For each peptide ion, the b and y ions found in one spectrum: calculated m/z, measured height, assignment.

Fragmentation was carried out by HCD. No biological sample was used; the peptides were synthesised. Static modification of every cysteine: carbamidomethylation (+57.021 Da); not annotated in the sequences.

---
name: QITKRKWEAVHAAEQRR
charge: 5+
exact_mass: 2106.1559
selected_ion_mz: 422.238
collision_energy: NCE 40
Mz: [175.119, 230.143, 236.150, 289.823, 294.664, 314.200, 322.846, 330.183, 365.701, 434.231, 459.279, 471.288, 471.293, 483.765, 519.284, 546.297, 583.805, 588.321, 622.678, 627.394, 659.358, 676.845, 730.395, 740.892]
ab: [732, 435, 21, 287, 38, 43, 14, 222, 1000, 678, 64, 23, 23, 137, 174, 71, 76, 34, 24, 18, 69, 40, 66, 20]
annotation: ["y1", "y3(2+)", "b4(2+)", "y7(3+)", "y4(2+)", "b5(2+)", "y8(3+)", "y5(2+)", "y6(2+)", "y7(2+)", "y3", "b7(2+)", "b4", "y8(2+)", "y9(2+)", "y13(3+)", "y10(2+)", "y4", "y15(3+)", "b5", "y5", "y11(2+)", "y6", "y12(2+)"]

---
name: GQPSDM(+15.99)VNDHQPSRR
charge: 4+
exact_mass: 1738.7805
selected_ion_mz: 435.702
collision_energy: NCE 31
Mz: [175.119, 186.087, 258.156, 260.812, 299.155, 322.185, 337.169, 390.715, 419.204, 448.228, 457.546, 486.557, 505.250, 515.305, 518.907, 554.784, 628.302, 643.363, 685.815, 729.331, 780.422]
ab: [165, 419, 57, 14, 10, 37, 33, 1000, 36, 105, 33, 83, 291, 179, 335, 229, 135, 19, 180, 445, 76]
annotation: ["y1", "b2", "y4(2+)", "y6(3+)", "y7(3+)", "y5(2+)", "y8(3+)", "y6(2+)", "y10(3+)", "y7(2+)", "y11(3+)", "y12(3+)", "y8(2+)", "y4", "y13(3+)", "y9(2+)", "y10(2+)", "y5", "y11(2+)", "y12(2+)", "y6"]

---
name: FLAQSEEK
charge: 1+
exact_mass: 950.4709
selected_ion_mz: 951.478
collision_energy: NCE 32
Mz: [261.160, 276.155, 405.198, 460.255, 492.230, 620.289, 676.330, 691.326, 805.373]
ab: [244, 150, 198, 263, 593, 376, 188, 1000, 287]
annotation: ["b2", "y2", "y3", "b4", "y4", "y5", "b6", "y6", "b7"]

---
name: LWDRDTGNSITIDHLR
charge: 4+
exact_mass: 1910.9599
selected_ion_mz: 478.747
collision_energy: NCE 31
Mz: [175.119, 213.135, 270.648, 288.203, 300.171, 327.190, 377.714, 422.701, 425.262, 434.256, 477.772, 479.723, 499.930, 523.239, 534.793, 538.273, 540.289, 563.304, 600.299, 630.304, 653.373, 686.326, 754.421, 806.906, 844.395, 867.505, 954.537, 958.438, 1045.470]
ab: [101, 68, 53, 71, 73, 80, 277, 7, 371, 52, 50, 21, 16, 56, 5, 78, 478, 8, 111, 23, 355, 14, 1000, 13, 38, 58, 21, 34, 61]
annotation: ["y1", "y3(2+)", "y4(2+)", "y2", "b2", "y5(2+)", "y6(2+)", "b7(2+)", "y3", "y7(2+)", "y8(2+)", "b8(2+)", "y13(3+)", "b9(2+)", "y9(2+)", "y14(3+)", "y4", "y10(2+)", "y15(3+)", "b11(2+)", "y5", "b5", "y6", "y14(2+)", "b7", "y7", "y8", "b8", "b9"]

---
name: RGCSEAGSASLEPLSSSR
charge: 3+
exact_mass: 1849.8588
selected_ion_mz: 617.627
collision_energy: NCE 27
Mz: [175.119, 262.151, 275.153, 323.680, 331.140, 349.183, 359.650, 374.160, 388.201, 403.167, 436.215, 438.685, 444.743, 461.193, 482.201, 538.743, 549.299, 590.235, 603.264, 646.352, 651.791, 661.272, 718.294, 775.394, 805.326, 876.363, 888.479, 963.395, 975.511, 1046.548, 1076.479, 1205.521]
ab: [10, 12, 9, 307, 14, 31, 24, 8, 11, 66, 112, 43, 5, 6, 101, 18, 52, 48, 37, 1000, 8, 53, 61, 306, 92, 145, 82, 179, 100, 18, 90, 146]
annotation: ["y1", "y2", "y5(2+)", "y6(2+)", "b6(2+)", "y3", "b7(2+)", "b3", "y7(2+)", "b8(2+)", "y4", "b9(2+)", "y8(2+)", "b4", "b10(2+)", "b11(2+)", "y5", "b5", "b12(2+)", "y6", "b13(2+)", "b6", "b7", "y7", "b8", "b9", "y8", "b10", "y9", "y10", "b11", "b12"]